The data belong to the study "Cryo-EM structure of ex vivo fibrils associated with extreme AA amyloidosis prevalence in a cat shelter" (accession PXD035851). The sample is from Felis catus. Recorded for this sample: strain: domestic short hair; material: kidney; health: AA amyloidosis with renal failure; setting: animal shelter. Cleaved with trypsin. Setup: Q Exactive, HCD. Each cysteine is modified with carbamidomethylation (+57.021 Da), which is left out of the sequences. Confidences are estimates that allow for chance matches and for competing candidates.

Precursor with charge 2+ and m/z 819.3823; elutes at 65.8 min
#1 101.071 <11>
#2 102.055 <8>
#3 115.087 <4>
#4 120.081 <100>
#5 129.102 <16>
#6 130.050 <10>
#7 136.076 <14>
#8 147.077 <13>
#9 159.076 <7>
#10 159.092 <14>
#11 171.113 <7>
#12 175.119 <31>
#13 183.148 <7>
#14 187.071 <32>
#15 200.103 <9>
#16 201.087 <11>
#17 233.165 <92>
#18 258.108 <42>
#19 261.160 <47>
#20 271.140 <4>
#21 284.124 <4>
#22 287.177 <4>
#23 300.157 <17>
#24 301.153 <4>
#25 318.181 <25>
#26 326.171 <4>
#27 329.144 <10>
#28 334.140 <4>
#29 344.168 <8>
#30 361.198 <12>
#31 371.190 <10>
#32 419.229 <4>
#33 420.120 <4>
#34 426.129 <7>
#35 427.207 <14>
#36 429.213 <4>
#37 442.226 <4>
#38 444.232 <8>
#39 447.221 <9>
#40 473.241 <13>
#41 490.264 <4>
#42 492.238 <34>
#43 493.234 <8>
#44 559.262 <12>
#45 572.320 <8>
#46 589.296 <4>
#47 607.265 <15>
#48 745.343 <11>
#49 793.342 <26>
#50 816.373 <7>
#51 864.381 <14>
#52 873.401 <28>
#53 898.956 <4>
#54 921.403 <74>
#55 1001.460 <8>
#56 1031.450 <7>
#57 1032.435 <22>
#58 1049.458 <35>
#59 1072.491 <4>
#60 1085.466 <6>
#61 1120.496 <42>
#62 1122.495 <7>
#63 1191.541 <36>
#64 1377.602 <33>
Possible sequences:
  FLGEAAQGAWDMWR (prob. 99%)
Mods: none | Chemical formula: C75H104N20O20S | Calculated monoisotopic mass: 1636.7456 Da | Error: +2.7 ppm | Share of listed intensity explained: 78% | Bonds covered: 12 of 13 | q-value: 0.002 | Observed mass: 1636.750 Da | Peptide ends: one end was not made by the enzyme
Interpreted peaks:
immonium F	120.081
a(2)	233.165
y(7)	921.403
b(2)	261.160
internal GEA	258.108
y(9)	1120.496
y(10)	1191.541
y(8)	1049.458
y(3)	492.238
y(12)	1377.602
internal GE	187.071
y(1)	175.119
y(5)	793.342
b(3)	318.181
y(8)-NH3	1032.435
internal LGE	300.157
y(4)	607.265
immonium W	159.092
y(6)	864.381
y(2)	361.198
internal EA	201.087
immonium Q	101.071
internal LGEA	371.190
internal GEAA	329.144
b(4)	447.221
internal AQ	200.103
y(2)-NH3	344.168
immonium E	102.055
internal LG	171.113
internal GE-CO	159.076
y(8)-H2O	1031.450
internal AAQ	271.140
a(4)	419.229
b(4)-H2O	429.213
b(6)	589.296